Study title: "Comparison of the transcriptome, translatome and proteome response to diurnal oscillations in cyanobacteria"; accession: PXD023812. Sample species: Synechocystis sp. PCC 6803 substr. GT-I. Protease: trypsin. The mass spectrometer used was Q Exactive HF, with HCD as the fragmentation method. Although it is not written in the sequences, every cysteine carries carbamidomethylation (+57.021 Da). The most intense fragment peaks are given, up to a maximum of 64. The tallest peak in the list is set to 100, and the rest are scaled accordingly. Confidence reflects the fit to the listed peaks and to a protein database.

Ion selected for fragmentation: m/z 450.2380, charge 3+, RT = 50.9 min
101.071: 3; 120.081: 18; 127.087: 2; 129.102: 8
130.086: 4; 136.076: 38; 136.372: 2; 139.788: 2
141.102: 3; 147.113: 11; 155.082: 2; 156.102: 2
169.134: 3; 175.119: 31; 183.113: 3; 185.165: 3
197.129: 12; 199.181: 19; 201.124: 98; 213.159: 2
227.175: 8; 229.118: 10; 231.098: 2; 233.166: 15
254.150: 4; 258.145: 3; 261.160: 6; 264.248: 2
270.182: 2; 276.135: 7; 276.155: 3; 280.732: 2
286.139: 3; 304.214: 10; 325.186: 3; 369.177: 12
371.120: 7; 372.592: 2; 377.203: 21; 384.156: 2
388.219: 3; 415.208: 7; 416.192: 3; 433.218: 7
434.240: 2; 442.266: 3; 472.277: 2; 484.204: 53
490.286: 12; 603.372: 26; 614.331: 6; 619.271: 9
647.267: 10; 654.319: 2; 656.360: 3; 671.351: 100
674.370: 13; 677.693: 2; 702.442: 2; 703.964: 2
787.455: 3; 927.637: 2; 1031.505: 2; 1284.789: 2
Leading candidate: [+26.0157]-LGGDDYVLLTEK (very likely, 90%)
Modified residues: an acetaldehyde adduct on the N-terminus; Explained intensity: 35%; From protein: Co-chaperonin GroES (groES, Q05971); Species: Synechocystis sp.; Order not shown by the fragments: L1-G2
Identified fragments: y_1 147.11 | y_2 276.16 | y_3 377.20 | y_4 490.29 | y_5 603.37 | y_6 702.44 | b_2 197.13 | b_3 254.15 | b_4 369.18 | b_5 484.20 | b_6 647.27 | y_1-H2O 129.10 | y_1-NH3 130.09 | y_2-H2O 258.15 | y_4-H2O 472.28 | a_2 169.13 | a_6 619.27 | immonium Y 136.08